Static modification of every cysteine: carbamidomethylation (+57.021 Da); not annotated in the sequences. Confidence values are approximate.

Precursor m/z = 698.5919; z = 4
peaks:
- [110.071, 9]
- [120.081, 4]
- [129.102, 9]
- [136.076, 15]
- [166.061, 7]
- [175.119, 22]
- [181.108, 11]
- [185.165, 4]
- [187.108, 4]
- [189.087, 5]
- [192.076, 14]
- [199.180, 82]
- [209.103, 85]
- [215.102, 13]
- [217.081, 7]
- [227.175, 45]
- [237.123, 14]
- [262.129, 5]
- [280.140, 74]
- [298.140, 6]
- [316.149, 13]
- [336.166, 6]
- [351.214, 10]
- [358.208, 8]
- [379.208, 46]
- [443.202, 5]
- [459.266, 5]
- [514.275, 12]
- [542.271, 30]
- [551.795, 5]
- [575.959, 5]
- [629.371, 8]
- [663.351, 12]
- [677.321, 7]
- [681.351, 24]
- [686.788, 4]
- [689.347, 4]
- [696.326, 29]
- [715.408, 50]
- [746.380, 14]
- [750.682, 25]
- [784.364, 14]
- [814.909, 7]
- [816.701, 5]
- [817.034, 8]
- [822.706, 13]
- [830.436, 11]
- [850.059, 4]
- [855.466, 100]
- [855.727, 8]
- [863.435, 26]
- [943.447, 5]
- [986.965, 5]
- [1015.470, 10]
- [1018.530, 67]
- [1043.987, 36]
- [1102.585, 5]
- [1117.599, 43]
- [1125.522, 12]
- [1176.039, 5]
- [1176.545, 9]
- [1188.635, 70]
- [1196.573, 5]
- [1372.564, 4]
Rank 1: IIVDTYGGSCPHGGGAFSGKDPTKVDR
Confidence: 0.99
Modifications: only the fixed ones | Chemical formula: C120H187N35O40S | Precursor error: -0.4 ppm | Share of listed intensity explained: 41% | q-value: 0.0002 | Precursor neutral mass: 2790.338 Da
What each peak is: {"immonium H": 110.071, "immonium F": 120.081, "immonium Y": 136.076, "y1": 175.119, "a2": 199.180, "b2": 227.175, "int(VDT-H2O)": 298.140, "int(VDT)": 316.149, "y6++": 358.208, "y10++": 551.795, "y17+++": 575.959, "y20+++": 677.321, "y21+++": 696.326, "y6": 715.408, "y15++": 746.380, "y22+++": 750.682, "y23+++": 784.364, "y16++": 814.909, "y24+++": 822.706, "y7": 830.436, "y25+++": 855.727, "y17++": 863.435, "y18++": 943.447, "y19++": 986.965, "y20++": 1015.470, "y21++": 1043.987, "y10": 1102.585, "y22++": 1125.522, "y23++": 1176.039, "y23++ iso1": 1176.545}

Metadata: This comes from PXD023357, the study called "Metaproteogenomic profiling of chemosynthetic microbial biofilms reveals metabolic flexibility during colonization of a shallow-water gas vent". Recorded for this sample: organism: microbial mat metagenome (Epsilon- and Gammaproteobacteria); material: filamentous microbial biofilm; setting: shallow-water marine gas vent, about 3 m depth; extract: total protein, Laemmli buffer and urea, in-gel trypsin digest; method: label-free nanoLC-MS/MS, C18, Q Exactive HF, data-dependent acquisition. The proteins were cleaved with trypsin.